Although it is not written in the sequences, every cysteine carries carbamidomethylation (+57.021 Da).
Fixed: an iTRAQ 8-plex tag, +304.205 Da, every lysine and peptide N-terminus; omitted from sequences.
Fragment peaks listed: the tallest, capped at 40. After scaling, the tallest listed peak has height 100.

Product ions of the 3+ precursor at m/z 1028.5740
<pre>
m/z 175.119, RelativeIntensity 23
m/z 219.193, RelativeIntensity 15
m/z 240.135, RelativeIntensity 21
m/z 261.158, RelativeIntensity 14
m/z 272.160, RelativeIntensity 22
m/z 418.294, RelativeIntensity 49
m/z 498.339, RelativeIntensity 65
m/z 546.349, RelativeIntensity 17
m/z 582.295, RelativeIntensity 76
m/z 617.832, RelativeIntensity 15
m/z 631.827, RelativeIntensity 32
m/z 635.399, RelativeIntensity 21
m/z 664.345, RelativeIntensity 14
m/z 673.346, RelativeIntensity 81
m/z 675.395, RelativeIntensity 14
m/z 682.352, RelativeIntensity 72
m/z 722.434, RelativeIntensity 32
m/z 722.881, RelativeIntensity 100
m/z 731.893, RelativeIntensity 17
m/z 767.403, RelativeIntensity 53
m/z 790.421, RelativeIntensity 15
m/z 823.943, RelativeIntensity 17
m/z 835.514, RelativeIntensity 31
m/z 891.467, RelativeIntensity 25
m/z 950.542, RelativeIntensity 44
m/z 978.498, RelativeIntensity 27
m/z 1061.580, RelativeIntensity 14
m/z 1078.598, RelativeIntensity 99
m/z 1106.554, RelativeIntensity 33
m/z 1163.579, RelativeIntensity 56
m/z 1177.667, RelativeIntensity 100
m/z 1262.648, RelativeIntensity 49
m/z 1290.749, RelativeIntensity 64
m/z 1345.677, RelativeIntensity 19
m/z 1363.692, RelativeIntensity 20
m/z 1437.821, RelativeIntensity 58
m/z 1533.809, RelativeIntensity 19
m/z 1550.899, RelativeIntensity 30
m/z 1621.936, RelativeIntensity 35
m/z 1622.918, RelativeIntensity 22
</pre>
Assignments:
ion	m/z
y1	175.119
y4	498.339
y5	635.399
y6	722.434
y7	835.514
y8	950.542
y9	1078.598
y10	1177.667
y11	1290.749
y12	1437.821
y13	1550.899
y14	1621.936
b1	418.294
b2	546.349
b3	675.395
b4	790.421
b5	891.467
b6	978.498
b7	1106.554
b8	1163.579
b9	1262.648
b10	1363.692
b12	1533.809
y9-NH3	1061.580
b10-H2O	1345.677
int. LF	261.158
int. TVA	272.160
Rank 1: LQEDTSQGVTVALFLVQDLSHPLLR
ID confidence: almost certain
Mods: only the fixed ones | Calculated monoisotopic mass: 3082.6970 Da | Error: +1.0 ppm | Share of listed intensity explained: 65% | Species: Phaeodactylum tricornutum | Order taken from the database: P22-L24

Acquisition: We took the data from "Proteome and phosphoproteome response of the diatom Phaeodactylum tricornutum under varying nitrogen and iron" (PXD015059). The sample is from Phaeodactylum tricornutum. Sample details: material: cells. Peptides were produced with trypsin as the protease. Which instrument? LTQ Orbitrap Velos.